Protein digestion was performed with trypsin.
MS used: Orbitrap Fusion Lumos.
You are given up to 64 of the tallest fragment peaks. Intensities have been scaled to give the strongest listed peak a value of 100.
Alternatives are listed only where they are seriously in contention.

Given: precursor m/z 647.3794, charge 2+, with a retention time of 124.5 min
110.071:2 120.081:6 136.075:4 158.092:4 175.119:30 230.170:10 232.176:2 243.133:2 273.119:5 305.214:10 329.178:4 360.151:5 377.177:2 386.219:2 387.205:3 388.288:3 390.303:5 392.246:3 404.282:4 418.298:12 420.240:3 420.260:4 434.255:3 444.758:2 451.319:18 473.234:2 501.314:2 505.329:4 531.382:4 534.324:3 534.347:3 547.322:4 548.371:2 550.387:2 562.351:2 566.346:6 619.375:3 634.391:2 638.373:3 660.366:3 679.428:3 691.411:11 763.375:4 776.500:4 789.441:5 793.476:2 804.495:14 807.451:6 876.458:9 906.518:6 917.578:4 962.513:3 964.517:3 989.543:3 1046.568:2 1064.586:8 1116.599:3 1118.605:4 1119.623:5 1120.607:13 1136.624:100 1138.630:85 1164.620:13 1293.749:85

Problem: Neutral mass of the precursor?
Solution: (m/z − 1.00728) × 2 = 1292.744 Da.

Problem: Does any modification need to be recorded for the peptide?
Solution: Yes. Present: a TMTpro tag on the N-terminus.

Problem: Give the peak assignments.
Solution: 158.092 y1-17 | 175.119 y1 | 273.119 y2-17 | 305.214 intact tag | 360.151 y3-17 | 377.177 y3 | 387.205 internal LCGL | 390.303 a1 | 418.298 b1 | 473.234 y4-17 | 531.382 b2 | 634.391 b3 | 638.373 p-18^2 | 660.366 y6 | 691.411 b4 | 763.375 y7 | 776.500 a5 | 804.495 b5 | 876.458 y8 | 917.578 b6 | 1293.749 p

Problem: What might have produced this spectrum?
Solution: [+304.2071]-LLCGLLSDR, 99%

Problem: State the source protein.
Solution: Macrophage migration inhibitory factor (Mif, P34884), residues 79 to 87.

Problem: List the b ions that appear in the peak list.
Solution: b1, b2, b3, b4, b5 and b6.

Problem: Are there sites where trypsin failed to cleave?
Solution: Missed cleavages: none.

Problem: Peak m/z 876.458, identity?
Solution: m/z 876.458: y8, the last 8 residues (LCGLLSDR), charge 1+.